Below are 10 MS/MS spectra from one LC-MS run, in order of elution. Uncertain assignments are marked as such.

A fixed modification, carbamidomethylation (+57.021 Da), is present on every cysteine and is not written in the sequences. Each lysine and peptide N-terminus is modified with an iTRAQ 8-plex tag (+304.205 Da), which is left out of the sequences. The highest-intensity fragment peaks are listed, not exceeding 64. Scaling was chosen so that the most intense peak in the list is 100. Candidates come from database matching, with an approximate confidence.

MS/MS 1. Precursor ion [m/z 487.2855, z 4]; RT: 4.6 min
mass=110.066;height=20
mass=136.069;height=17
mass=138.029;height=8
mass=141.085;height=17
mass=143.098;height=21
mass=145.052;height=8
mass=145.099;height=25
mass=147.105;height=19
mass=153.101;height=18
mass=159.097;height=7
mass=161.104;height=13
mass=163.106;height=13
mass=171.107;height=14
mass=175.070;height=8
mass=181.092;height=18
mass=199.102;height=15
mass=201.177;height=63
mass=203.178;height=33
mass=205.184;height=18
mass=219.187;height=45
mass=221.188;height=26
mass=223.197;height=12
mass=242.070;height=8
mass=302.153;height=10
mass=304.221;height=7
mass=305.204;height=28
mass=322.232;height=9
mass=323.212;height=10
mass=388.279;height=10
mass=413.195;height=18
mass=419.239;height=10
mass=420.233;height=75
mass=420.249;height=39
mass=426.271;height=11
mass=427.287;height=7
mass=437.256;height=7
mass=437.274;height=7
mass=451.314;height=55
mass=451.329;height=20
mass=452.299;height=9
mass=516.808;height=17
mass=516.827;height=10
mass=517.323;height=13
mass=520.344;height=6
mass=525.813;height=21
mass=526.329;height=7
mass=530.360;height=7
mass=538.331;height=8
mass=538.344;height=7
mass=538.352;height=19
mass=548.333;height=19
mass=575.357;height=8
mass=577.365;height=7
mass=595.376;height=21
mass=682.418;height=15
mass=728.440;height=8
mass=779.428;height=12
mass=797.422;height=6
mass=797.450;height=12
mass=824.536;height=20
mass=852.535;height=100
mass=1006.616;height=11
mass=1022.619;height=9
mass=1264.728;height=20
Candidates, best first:
  DKPTVDSGSK | 0.90
Modifications: only the fixed ones
Precursor mass error: -6.1 ppm
Share of listed intensity explained: 33%
Protein: PHD finger protein ALFIN-LIKE (Ahy_A04g019206, A0A445DFH3)
Organism: Arachis hypogaea
Observed mass: 1945.113 Da
Explained peaks: 852.535 [b2], 420.233 [b1], 451.314 [y1], 595.376 [y3], 525.813 [b4^2], 1264.728 [b6], 824.536 [a2], 538.352 [y2], 779.428 [y5-H2O], 516.827 [b4-H2O^2], 575.357 [b5^2], 577.365 [y3-H2O], 520.344 [y2-H2O], 797.422 [y5]

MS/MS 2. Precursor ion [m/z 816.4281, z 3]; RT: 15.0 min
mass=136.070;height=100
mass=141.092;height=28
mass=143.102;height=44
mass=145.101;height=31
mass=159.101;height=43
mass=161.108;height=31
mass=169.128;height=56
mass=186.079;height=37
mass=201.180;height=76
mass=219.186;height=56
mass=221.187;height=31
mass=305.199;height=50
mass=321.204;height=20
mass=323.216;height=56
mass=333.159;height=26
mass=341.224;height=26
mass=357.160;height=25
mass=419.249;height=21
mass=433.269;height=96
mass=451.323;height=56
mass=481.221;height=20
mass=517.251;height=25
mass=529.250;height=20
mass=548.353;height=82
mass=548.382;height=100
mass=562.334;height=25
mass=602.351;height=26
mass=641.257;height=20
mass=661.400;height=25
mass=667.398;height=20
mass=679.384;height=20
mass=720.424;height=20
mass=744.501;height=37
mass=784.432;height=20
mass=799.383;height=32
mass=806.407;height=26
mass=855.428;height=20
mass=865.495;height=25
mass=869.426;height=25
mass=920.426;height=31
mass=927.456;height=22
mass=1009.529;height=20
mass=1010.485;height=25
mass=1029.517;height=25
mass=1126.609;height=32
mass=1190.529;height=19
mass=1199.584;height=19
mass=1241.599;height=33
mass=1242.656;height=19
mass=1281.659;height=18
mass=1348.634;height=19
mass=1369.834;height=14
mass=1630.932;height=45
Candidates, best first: no confident match
Observed mass: 2446.262 Da

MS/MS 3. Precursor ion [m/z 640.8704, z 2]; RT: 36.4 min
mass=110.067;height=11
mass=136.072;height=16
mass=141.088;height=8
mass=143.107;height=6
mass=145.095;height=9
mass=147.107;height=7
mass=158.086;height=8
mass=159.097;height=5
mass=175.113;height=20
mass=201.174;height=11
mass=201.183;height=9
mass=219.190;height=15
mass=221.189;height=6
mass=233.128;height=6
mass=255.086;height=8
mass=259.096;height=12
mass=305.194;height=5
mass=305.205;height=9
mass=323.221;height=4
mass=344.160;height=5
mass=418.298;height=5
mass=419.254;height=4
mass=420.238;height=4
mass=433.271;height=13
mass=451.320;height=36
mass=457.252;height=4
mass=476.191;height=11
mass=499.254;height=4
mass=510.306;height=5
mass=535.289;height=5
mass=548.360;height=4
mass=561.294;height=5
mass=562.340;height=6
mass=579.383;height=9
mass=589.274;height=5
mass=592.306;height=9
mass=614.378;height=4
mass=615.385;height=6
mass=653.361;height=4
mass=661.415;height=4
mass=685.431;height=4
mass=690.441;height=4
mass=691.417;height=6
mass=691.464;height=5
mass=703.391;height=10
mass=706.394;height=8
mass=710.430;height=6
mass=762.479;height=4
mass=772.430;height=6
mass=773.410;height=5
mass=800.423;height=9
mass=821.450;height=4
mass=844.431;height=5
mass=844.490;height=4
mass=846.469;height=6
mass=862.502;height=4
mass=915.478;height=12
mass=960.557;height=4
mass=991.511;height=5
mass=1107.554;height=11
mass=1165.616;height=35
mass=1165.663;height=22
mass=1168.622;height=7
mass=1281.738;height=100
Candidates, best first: none found
Observed mass: 1279.726 Da

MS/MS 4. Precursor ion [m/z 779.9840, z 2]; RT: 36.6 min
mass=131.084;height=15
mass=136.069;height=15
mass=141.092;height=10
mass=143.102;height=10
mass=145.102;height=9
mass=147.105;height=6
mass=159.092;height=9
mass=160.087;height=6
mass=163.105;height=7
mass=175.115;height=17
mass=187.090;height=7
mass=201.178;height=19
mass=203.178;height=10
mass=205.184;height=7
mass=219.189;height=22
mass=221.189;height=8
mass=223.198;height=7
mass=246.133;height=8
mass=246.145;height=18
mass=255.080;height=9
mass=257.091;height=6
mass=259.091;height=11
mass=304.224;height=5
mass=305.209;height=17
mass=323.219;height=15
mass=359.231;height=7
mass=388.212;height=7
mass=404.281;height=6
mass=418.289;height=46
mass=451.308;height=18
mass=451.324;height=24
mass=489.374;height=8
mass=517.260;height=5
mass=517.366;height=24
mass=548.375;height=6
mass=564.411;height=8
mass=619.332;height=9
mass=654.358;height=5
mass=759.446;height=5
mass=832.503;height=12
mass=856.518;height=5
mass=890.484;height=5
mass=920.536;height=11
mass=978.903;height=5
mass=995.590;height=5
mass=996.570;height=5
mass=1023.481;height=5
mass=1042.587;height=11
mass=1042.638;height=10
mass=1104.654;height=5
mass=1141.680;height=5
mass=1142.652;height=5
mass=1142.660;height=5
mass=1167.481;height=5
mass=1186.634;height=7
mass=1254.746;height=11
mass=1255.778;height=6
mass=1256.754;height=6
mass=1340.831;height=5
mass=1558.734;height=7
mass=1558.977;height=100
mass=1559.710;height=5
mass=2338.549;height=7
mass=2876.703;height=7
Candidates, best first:
  LVWEYIK | 0.80
  something else | 0.20
Observed mass: 1557.953 Da
Explained peaks: 418.289 [b1], 451.324 [y1], 517.366 [b2], 832.503 [b4], 1042.587 [y5], 159.092 [imm. W], 489.374 [a2], 564.411 [y2], 856.518 [y4], 1141.680 [y6]

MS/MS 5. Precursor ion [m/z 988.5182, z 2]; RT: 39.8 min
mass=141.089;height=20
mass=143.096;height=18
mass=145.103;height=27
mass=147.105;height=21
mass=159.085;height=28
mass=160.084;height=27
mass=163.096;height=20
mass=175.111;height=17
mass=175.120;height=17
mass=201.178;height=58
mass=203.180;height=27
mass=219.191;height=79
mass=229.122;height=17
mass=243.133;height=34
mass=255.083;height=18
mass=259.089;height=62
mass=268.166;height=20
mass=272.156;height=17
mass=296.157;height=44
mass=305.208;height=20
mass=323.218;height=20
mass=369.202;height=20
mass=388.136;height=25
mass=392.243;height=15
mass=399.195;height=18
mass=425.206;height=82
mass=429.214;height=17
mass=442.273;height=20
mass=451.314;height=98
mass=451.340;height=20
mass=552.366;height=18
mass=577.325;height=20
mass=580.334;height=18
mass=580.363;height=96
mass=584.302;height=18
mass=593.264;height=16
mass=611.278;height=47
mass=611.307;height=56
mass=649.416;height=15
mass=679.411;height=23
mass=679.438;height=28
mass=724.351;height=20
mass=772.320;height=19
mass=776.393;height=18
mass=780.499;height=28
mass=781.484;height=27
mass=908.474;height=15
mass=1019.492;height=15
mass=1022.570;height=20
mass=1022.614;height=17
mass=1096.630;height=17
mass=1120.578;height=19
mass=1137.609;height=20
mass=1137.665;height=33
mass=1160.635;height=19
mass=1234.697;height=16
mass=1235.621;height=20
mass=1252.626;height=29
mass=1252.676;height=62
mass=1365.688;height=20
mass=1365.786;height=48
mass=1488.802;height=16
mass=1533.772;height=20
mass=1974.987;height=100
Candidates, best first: no peptide assigned
Observed mass: 1975.022 Da

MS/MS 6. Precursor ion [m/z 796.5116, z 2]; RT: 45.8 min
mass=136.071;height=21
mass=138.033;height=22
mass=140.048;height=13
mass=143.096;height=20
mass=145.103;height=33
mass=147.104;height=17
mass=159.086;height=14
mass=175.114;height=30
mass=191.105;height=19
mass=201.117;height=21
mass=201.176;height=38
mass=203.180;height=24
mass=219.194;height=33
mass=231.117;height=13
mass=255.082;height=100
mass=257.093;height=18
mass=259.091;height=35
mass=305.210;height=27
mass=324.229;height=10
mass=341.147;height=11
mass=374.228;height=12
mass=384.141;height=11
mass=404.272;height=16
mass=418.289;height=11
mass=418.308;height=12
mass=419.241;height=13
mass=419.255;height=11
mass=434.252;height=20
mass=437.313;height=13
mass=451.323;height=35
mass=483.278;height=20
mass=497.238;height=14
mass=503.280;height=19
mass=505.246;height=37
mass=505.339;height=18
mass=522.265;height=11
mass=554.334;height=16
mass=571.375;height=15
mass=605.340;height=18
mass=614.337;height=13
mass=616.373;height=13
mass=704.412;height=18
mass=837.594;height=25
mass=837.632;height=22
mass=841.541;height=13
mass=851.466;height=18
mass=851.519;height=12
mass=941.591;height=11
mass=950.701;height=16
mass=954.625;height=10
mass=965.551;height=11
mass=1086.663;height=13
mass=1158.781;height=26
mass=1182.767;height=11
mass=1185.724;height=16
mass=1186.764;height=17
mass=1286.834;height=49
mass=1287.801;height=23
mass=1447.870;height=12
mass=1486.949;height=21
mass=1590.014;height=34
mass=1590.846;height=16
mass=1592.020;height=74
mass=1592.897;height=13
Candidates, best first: none found
Observed mass: 1591.009 Da

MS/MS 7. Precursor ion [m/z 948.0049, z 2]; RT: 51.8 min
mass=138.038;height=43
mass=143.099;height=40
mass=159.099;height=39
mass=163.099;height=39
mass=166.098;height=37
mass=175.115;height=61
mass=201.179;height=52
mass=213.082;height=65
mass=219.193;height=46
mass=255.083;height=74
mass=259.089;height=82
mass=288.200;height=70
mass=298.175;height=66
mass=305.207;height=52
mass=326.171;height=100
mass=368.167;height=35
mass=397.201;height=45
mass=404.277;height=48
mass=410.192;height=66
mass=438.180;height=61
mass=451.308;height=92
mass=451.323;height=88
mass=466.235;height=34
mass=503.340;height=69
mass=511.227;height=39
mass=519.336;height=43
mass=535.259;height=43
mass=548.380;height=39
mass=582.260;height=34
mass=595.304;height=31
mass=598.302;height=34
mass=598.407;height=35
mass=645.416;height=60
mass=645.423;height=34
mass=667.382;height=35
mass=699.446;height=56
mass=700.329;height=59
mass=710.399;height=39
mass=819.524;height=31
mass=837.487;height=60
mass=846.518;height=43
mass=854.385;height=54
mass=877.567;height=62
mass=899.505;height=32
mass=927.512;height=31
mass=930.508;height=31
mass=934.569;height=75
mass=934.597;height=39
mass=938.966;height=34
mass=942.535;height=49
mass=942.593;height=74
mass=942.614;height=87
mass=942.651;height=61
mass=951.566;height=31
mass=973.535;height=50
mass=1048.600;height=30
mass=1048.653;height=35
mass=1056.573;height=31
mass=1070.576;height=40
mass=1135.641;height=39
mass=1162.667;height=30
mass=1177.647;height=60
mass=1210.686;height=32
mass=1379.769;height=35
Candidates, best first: not identified
Observed mass: 1893.995 Da

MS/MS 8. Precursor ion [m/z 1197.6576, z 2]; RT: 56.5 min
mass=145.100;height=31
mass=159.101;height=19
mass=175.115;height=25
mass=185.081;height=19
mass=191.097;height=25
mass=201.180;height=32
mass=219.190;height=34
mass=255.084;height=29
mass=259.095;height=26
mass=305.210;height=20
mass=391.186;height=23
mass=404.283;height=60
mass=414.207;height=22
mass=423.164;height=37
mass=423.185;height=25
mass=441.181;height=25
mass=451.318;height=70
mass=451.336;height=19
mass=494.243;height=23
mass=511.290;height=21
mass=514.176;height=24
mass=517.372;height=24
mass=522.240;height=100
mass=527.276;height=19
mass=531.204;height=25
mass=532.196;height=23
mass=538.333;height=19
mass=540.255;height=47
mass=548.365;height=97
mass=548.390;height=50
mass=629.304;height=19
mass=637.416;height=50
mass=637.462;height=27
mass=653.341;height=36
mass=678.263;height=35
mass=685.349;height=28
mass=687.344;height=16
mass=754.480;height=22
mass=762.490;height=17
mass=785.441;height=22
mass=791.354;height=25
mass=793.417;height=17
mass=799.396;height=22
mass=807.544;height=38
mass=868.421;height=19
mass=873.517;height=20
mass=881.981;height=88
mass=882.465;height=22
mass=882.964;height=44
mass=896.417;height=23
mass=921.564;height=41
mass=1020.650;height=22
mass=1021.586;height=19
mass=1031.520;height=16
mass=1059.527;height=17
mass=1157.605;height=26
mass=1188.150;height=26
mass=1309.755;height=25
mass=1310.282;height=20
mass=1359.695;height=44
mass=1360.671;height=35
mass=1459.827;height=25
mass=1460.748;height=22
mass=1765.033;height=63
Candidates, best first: not identified
Observed mass: 2393.301 Da

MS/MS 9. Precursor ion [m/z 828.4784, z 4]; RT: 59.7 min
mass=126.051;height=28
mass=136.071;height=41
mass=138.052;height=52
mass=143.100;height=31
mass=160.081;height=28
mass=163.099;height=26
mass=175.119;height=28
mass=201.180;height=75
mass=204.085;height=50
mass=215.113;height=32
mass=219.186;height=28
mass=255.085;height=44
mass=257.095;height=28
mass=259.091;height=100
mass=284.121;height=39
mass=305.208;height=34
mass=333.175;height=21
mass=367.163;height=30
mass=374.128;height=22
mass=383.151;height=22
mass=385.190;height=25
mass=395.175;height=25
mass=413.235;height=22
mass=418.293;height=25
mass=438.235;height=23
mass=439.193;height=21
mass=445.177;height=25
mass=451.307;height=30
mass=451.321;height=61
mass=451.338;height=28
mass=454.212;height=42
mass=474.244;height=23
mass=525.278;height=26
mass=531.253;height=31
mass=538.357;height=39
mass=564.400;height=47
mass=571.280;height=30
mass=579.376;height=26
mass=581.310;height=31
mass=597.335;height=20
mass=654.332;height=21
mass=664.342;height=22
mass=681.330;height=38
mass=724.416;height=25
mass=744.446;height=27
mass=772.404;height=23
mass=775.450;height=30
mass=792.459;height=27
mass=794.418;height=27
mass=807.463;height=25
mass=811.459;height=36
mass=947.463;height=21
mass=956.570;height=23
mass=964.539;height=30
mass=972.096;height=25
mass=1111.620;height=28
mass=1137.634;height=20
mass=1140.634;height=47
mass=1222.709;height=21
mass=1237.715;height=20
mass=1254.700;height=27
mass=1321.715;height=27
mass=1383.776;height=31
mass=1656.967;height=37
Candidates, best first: no reliable match
Observed mass: 3309.884 Da

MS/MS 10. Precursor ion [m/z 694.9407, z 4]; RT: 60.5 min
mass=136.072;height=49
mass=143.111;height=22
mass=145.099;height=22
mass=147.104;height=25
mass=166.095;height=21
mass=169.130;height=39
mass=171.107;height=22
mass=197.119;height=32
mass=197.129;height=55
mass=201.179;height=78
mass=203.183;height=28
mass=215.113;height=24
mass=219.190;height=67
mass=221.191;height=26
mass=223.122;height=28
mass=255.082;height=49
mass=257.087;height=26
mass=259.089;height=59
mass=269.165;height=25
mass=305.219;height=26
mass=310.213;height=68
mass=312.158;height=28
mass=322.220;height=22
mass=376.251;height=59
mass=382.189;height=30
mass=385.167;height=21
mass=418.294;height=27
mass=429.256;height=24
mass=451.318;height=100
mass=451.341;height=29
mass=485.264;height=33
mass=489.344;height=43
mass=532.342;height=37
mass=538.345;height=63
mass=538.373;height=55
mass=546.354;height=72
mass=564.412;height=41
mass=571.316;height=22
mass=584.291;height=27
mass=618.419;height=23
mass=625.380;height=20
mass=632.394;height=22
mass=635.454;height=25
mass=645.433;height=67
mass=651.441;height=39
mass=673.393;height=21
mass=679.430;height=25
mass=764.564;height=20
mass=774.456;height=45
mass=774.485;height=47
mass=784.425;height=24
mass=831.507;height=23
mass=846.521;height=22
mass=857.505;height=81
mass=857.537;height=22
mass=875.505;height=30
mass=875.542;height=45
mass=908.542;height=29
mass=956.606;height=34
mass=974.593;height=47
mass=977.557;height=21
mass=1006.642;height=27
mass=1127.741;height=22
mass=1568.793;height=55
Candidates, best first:
  ALGVETVPVLIGPVSYLLLSK | 0.90
Modifications: only the fixed ones
Precursor mass error: +13.0 ppm
Share of listed intensity explained: 29%
Observed mass: 2775.734 Da
Explained peaks: 451.318 [y1], 857.505 [b6-H2O], 546.354 [b3], 310.213 [internal PVL], 645.433 [b4], 538.345 [y2], 376.251 [b1], 974.593 [b7], 774.456 [b5], 651.441 [y3], 875.505 [b6], 673.393 [internal PVSYLL]

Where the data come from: The sample analysed here came from Arachis hypogaea. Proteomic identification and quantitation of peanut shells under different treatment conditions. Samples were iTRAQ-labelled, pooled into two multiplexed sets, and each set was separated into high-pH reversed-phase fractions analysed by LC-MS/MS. Sample conditions: run type: fraction series; material: shell; extract: high-pH reversed-phase peptide fraction; itraq channels: mixed treatment conditions. Cleavage enzyme: trypsin. Which instrument? TripleTOF 5600.